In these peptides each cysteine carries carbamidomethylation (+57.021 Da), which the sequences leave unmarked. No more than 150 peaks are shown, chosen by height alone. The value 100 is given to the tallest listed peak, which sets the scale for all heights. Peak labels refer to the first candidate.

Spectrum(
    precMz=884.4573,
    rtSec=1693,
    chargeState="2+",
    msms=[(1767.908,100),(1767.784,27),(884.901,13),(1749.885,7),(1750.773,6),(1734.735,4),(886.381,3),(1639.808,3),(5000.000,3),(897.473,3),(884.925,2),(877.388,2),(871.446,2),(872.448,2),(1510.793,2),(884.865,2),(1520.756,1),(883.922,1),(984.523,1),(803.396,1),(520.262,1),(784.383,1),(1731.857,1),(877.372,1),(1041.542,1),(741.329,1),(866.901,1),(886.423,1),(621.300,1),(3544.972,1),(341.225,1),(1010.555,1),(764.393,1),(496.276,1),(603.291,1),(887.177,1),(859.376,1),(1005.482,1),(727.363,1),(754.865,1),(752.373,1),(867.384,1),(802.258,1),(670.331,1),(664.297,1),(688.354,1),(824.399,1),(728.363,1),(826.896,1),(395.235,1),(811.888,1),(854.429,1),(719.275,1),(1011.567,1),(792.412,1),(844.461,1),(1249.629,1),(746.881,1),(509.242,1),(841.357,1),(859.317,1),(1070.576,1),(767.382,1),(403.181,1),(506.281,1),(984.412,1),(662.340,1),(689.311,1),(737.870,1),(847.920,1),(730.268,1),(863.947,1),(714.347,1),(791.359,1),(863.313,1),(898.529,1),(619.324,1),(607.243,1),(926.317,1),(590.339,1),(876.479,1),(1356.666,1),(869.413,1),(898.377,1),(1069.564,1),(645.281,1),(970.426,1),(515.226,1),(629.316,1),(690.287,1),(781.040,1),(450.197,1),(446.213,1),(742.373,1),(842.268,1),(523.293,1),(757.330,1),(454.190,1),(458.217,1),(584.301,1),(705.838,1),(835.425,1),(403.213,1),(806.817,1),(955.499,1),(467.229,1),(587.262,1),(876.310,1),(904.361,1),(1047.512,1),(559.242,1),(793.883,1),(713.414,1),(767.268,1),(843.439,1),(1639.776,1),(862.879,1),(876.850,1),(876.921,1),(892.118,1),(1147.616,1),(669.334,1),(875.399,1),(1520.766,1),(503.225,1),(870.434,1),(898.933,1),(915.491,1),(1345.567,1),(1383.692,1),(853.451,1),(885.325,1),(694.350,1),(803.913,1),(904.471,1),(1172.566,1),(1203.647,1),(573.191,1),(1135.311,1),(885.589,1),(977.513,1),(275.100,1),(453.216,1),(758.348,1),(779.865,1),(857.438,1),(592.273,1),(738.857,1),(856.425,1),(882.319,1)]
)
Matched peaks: y3 395.235, y4 496.276, b4-NH3 503.225, b4 520.262, b11-H2O^2 584.301, b5-H2O 603.291, b5 621.300, y6 670.331, y7 727.363, y7 13C 728.363, b6-NH3 741.329, b14-NH3^2 752.373, y14-NH3^2 754.865, b6 758.348, y8 784.383, y15-NH3^2 811.888, b7-H2O 853.451, b7-NH3 854.429, b7 871.446, b7 13C 872.448, y9 897.473, b8 984.523, y10 1010.555, b9 1041.542, y11 1147.616, b13-NH3 1356.666, b14 1520.756, y15 1639.808, prec 1767.908
First choice: KNNYTHILGGSSTFTK - 90%
Elemental formula: C78H122N22O25; Mass error: +2.8 ppm; Residues the ladder does not order: N2-Y4, T15-K16

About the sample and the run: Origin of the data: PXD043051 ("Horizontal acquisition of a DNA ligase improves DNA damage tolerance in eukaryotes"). Sample species: Adineta vaga. Recorded for this sample: material: whole animal soluble protein extract. The enzyme used for digestion was trypsin. Spectra were acquired on timsTOF Pro.